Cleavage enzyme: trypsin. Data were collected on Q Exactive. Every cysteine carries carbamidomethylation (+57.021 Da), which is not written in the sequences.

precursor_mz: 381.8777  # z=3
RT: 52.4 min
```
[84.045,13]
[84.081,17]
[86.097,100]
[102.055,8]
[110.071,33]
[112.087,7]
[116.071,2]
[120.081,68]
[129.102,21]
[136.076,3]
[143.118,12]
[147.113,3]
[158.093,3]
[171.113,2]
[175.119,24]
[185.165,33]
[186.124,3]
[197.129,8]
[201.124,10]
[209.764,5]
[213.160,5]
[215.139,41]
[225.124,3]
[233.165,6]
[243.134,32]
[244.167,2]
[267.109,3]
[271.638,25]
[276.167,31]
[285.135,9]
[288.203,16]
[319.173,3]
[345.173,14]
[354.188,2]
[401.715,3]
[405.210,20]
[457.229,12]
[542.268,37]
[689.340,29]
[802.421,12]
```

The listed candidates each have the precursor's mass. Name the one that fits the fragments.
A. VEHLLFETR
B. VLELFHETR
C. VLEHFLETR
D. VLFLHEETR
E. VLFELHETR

B = VLELFHETR.

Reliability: very strong, 99%
Peaks accounted for:
86.097,imm L/I
120.081,imm F
215.139,int LE-CO
542.268,y(4)
110.071,imm H
185.165,a(2)
243.134,int LE
276.167,y(2)
689.340,y(5)
271.638,y(4)++
175.119,y(1)
405.210,y(3)
345.173,y(5)++
84.045,imm E-H2O
802.421,y(6)
457.229,y(7)-H2O++
285.135,int FH
102.055,imm E
112.087,imm R-NH3
213.160,b(2)
158.093,y(1)-NH3
267.109,int HE
401.715,y(6)++
225.124,int LE-H2O